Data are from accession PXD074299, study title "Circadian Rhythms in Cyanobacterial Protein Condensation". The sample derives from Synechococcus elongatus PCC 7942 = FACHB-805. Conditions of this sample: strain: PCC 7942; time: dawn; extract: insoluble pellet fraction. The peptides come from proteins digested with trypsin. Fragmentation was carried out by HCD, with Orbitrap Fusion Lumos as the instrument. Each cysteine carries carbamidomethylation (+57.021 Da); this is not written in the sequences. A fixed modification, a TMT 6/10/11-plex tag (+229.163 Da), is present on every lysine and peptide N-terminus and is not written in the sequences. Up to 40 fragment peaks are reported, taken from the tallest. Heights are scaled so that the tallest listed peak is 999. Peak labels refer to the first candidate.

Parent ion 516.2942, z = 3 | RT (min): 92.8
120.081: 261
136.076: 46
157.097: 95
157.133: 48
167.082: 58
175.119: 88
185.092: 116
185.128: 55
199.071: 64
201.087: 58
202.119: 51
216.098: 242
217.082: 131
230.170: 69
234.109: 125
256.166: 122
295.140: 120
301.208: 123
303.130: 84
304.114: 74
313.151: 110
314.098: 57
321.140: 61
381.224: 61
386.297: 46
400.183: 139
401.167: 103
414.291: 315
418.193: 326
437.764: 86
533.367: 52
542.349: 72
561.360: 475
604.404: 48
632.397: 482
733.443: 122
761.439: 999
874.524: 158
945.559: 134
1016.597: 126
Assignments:
  234.109 y2 +QS
  321.140 y3 +S
  418.193 y4 +P
  301.208 b1 +A
  414.291 b2 +L
  561.360 b3 +F
  632.397 b4 +A
  761.439 b5 +E
  874.524 b6 +L
  945.559 b7 +A
  1016.597 b8 +A
  216.098 y2-H2O
  217.082 y2-NH3
  303.130 y3-H2O
  304.114 y3-NH3
  400.183 y4-H2O
  401.167 y4-NH3
  386.297 a2
  533.367 a3
  604.404 a4
  733.443 a5
  157.097 internal-PS-CO
  157.133 internal-LA-CO
  167.082 internal-PS-H2O
  185.092 internal-PS
  185.128 internal-LA
  201.087 internal-AE
  256.166 internal-LAA
  295.140 internal-PSQ-H2O
  313.151 internal-PSQ
  120.081 imm. F
  230.170 cleaved tag
Candidate sequences: {"ALFAELAAIPSQS": 0.99}
Modified residues: only the fixed ones
Calculated mass: 1545.8605 Da
Precursor error: +0.1 ppm
Share of listed intensity explained: 91%
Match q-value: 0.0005
Species: Synechococcus elongatus
Neutral mass: 1545.861 Da
Order not fixed by the main ion series: Q12-S13